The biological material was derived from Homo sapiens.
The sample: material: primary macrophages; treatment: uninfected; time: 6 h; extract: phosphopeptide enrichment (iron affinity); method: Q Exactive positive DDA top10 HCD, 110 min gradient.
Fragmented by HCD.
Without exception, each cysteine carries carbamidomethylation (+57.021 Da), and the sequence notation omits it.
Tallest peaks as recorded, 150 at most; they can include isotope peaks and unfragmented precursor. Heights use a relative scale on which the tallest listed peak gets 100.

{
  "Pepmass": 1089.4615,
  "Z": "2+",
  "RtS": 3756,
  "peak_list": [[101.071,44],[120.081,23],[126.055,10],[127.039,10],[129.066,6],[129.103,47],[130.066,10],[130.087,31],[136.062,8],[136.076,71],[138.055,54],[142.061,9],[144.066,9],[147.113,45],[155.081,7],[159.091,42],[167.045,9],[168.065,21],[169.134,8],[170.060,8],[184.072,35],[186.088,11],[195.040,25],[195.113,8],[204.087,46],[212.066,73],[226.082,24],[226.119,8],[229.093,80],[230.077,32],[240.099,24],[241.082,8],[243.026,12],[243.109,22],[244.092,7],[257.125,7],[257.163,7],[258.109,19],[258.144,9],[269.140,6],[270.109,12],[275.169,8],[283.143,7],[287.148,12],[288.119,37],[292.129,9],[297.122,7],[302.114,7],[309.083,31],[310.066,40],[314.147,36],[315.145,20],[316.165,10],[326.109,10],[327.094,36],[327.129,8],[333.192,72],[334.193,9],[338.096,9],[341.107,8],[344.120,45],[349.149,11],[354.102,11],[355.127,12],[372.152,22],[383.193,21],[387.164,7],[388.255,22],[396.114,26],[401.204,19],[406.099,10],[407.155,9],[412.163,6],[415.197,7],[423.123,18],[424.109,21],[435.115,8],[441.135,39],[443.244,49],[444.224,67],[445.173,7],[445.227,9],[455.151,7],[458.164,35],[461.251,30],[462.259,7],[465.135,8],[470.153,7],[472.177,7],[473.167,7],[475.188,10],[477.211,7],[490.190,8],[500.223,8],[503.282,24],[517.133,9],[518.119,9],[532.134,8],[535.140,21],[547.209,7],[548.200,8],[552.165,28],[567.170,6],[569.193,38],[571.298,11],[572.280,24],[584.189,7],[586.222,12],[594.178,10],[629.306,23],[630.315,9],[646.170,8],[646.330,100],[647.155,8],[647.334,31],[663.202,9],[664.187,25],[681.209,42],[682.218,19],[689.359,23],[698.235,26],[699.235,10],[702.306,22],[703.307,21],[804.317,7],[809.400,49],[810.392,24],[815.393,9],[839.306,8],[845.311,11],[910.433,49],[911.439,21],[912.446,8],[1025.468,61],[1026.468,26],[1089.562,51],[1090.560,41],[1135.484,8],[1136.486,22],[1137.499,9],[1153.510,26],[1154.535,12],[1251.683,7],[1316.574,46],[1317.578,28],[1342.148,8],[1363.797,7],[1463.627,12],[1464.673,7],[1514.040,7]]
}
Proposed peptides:
1. NNDNQEFYQDTYGQQWK - secure, 99%
Mods: none
Chemical formula: C95H128N26O34
Error: -0.1 ppm
Source protein: Heterogeneous nuclear ribonucleoprotein R (HNRNPR, O43390)
Organism: Homo sapiens
Peaks accounted for: 147.11 y(1), 333.19 y(2), 461.25 y(3), 646.33 y(5), 809.40 y(6), 910.43 y(7), 1025.47 y(8), 229.09 b(2), 344.12 b(3), 458.16 b(4), 586.22 b(5), 129.10 y(1)-H2O, 130.09 y(1)-NH3, 316.17 y(2)-NH3, 444.22 y(3)-NH3, 571.30 y(4)-H2O, 572.28 y(4)-NH3, 629.31 y(5)-NH3, 212.07 b(2)-NH3, 326.11 b(3)-H2O, 327.09 b(3)-NH3, 441.14 b(4)-NH3, 569.19 b(5)-NH3, 698.24 b(6)-NH3, 845.31 b(7)-NH3, 186.09 GQ internal, 230.08 ND internal, 240.10 QE-H2O internal, 243.11 NQ internal, 244.09 QD internal, 257.13 QQ internal, 258.11 QE internal, 287.15 QW-CO internal, 292.13 YQ internal, 314.15 GQQ internal, 315.15 QW internal, 349.15 YGQ internal, 372.15 NQE internal, 407.16 YQD internal, 472.18 NDNQ internal, 477.21 YGQQ internal, 500.22 GQQW internal, 101.07 immonium Q, 120.08 immonium F, 136.08 immonium Y, 159.09 immonium W, 334.19 y(2) M+1, 445.23 y(3)-NH3 M+1, 462.26 y(3) M+1, 630.32 y(5)-NH3 M+1, 647.33 y(5) M+1, 699.24 b(6)-NH3 M+1, 911.44 y(7) M+1, 912.45 y(7) M+2, 1026.47 y(8) M+1